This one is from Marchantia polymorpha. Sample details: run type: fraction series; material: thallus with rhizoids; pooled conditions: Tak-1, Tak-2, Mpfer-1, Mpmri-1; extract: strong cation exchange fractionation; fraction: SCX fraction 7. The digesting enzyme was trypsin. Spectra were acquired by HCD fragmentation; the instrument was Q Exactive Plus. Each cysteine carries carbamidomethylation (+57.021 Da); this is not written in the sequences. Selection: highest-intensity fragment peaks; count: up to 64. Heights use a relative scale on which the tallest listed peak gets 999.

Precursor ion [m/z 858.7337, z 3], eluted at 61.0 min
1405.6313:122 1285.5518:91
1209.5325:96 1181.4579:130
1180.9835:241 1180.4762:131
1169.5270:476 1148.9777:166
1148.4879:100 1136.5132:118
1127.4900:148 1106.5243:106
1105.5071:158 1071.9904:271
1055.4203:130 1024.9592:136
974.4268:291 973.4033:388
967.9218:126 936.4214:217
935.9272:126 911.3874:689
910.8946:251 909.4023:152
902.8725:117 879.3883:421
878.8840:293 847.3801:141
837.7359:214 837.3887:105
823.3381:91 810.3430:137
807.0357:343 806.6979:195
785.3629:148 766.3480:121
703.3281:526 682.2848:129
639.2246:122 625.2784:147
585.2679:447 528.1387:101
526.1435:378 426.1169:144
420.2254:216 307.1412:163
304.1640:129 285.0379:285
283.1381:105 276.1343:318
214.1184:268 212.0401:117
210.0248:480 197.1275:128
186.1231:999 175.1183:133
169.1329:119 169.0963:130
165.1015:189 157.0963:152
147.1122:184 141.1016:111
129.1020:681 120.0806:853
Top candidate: GVFQGDVKDESKDPVYQM[+15.9949]DLCK
Reliability: secure
Modified residues: oxidation on M18
Calculated monoisotopic mass: 2573.1778 Da
Precursor mass error: +0.6 ppm
Matched intensity: 40%
From protein: Enoyl-CoA hydratase (AXG93_3545s1120, A0A176VW16)
Location: 81-102
Organism: Marchantia polymorpha
Order taken from the database: G1-V2, G5-V7, K8-D13, P14-V15, M18-D19
Ions assigned: imm F 120.0806 | a2 129.1020 | y1 147.1122 | b2 157.0963 | b3 304.1640 | y2 307.1412 | y3 420.2254 | y9++ 585.2679 | y5 682.2848 | b7 703.3281 | y20+++ 806.6979 | y20+++ M+1 807.0357 | y6 810.3430 | y7-CH4SO 909.4023 | y15++ 936.4214 | y7 973.4033 | y18++ 1071.9904 | y19-NH3++ 1127.4900 | y9 1169.5270 | y20++ 1209.5325